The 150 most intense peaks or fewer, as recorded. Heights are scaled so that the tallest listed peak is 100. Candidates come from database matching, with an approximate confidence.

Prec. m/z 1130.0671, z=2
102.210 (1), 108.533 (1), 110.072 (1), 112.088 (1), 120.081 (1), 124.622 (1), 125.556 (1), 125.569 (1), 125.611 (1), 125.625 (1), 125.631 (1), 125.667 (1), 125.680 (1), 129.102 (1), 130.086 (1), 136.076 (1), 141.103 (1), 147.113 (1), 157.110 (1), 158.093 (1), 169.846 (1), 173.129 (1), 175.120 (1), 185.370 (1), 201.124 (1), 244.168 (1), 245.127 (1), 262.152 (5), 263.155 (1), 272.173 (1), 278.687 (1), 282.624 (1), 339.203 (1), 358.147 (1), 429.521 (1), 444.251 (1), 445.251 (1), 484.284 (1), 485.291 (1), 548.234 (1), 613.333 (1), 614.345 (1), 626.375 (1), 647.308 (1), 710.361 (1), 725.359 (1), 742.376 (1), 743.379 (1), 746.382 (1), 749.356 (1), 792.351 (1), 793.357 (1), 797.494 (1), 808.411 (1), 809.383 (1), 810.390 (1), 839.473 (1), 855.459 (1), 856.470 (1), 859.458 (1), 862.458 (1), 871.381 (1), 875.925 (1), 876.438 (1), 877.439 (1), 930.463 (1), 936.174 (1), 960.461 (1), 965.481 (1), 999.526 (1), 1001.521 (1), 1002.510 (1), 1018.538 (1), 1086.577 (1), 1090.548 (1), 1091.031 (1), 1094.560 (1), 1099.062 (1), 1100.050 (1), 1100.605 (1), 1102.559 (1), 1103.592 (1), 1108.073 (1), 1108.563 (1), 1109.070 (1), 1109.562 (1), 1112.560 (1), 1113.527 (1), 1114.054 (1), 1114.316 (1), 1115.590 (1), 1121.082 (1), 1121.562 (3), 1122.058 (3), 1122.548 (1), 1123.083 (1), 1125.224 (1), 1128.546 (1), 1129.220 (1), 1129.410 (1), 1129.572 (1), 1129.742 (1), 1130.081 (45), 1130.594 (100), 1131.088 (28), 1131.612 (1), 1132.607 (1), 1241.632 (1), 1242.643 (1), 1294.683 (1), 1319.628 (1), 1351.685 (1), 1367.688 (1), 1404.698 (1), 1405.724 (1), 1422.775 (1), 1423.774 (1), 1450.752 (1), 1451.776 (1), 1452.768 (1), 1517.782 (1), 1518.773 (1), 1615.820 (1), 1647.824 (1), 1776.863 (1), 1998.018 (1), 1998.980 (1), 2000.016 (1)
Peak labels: 1130.081 -> precursor²⁺; 262.152 -> y2; 1122.058 -> precursor-NH3²⁺ M+1; 1121.562 -> precursor-NH3²⁺; 1121.082 -> precursor-H2O²⁺; 1450.752 -> b12; 1998.018 -> b17; 809.383 -> y7; 484.284 -> b4; 792.351 -> y7-NH3; 175.120 -> y1; 742.376 -> b6; 263.155 -> y2 M+1; 613.333 -> b5; 1422.775 -> a12; 1018.538 -> b8; 1404.698 -> y12; 1517.782 -> y13; 965.481 -> y9; 136.076 -> Imm-Y; 1294.683 -> b10; 810.390 -> y7 M+1; 120.081 -> Imm-F; 1351.685 -> b11; 1241.632 -> y11; 859.458 -> b15-H2O²⁺; 743.379 -> b6 M+1; 725.359 -> b6-NH3; 1518.773 -> y13 M+1; 1423.774 -> a12 M+1; 1242.643 -> y11 M+1; 855.459 -> b7; 793.357 -> y7-NH3 M+1; 157.110 -> y1-H2O; 548.234 -> int. PTSFD; 112.088 -> Imm-R-NH3; 245.127 -> y2-NH3; 485.291 -> b4 M+1; 856.470 -> b7 M+1; 158.093 -> y1-NH3
Call: RVVEEELYIYGVPTSFDSR (confidence 0.99)
Formula: C102H155N25O33
Calculated monoisotopic mass: 2258.1219 Da
Share of listed intensity explained: 31%
Bonds covered: 10 of 18
Protein match: Ribose-5-phosphate isomerase A (rpiA, Q6LY04)
Position in protein: 54-72
Organism: Methanococcus maripaludis
Measured neutral mass: 2258.120 Da

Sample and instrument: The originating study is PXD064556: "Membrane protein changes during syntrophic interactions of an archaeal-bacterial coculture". The study covers Nitratidesulfovibrio vulgaris str. Hildenborough and Methanococcus maripaludis S2. Recorded for this sample: treatment: monoculture; material: whole cells; medium: CCMA medium, anaerobic, 37 °C; time: stationary phase. Enzyme: trypsin. Instrument: Orbitrap Exploris 480 (fragmentation by HCD).